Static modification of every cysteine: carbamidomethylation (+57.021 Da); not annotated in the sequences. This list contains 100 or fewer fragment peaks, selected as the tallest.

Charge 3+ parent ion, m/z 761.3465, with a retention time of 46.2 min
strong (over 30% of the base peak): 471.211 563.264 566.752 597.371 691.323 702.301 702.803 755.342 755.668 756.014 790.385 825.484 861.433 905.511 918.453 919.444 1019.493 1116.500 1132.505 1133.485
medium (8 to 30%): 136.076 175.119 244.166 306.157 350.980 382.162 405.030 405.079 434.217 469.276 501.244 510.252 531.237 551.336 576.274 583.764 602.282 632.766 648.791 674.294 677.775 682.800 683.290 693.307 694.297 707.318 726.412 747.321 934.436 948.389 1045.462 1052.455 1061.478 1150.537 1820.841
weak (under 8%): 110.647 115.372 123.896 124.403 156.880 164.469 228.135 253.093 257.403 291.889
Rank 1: IGSGEM(+15.99)GAGDGLAMTGAVQEQMR (prob. 98%)
PTMs: oxidation on M6; Error: +1.7 ppm; Intensity explained: 49%; Bonds covered: 12 of 22; Precursor neutral mass: 2281.018 Da; Order not shown by the fragments: I1-G11
Fragment assignments:
| m/z | ion |
|---|---|
| 175.119 | y1 |
| 306.157 | y2 |
| 434.217 | y3 |
| 563.264 | y4 |
| 691.323 | y5 |
| 790.385 | y6 |
| 861.433 | y7 |
| 918.453 | y8 |
| 1019.493 | y9 |
| 510.252 | y9++ |
| 1150.537 | y10 |
| 948.389 | b11 |
| 1061.478 | b12 |
| 1132.505 | b13 |
| 674.294 | y5-NH3 |
| 501.244 | y9-H2O++ |
| 1133.485 | y10-NH3 |
| 602.282 | y11-H2O++ |
| 1820.841 | y18-H2O |
| 755.342 | parent-H2O+++ |
| 755.668 | parent-NH3+++ |
| 228.135 | int(VQ) |

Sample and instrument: Organism: Homo sapiens. Fragmentation by HCD.